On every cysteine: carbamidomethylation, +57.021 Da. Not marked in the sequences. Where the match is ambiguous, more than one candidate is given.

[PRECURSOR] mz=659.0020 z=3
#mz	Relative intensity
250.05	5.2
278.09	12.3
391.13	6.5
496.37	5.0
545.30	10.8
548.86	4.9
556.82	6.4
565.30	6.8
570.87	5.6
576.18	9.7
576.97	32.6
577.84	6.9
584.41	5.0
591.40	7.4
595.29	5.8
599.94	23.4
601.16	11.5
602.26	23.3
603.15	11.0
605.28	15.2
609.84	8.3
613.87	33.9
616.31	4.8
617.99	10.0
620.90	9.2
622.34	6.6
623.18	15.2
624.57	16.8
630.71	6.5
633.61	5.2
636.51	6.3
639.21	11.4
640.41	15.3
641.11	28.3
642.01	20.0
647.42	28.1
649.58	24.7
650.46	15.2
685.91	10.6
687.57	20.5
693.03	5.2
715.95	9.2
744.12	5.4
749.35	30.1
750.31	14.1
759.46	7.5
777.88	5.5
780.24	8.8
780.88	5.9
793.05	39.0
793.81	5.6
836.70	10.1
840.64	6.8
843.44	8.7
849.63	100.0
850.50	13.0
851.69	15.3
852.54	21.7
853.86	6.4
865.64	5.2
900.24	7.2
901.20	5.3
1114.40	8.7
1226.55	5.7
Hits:
1. NYLDVIEHELFGEIQR (prob. 99%)
Formula: C89H135N23O28
Precursor mass error: -0.3 ppm
Intensity explained: 44%
Observed mass: 1973.984 Da
Order not fixed by the main ion series: N1-Y2, D4-V5, I6-H8, E9-L10, Q15-R16
Annotated peaks:
y4 545.30
y5 602.26
y6 749.35
y8++ 496.37
y11++ 685.91
y13++ 793.05
y14++ 849.63
b2 278.09
b3 391.13
b5 605.28
b10 1226.55
b10++ 613.87
b11++ 687.57
b12++ 715.95
b13++ 780.24
b14++ 836.70
y5-H2O 584.41
a2 250.05
y5 M+1 603.15
y6 M+1 750.31

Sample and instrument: Proteins were digested with trypsin. Fragment ions were generated by CID. Fragment m/z values are accurate only to about 0.5.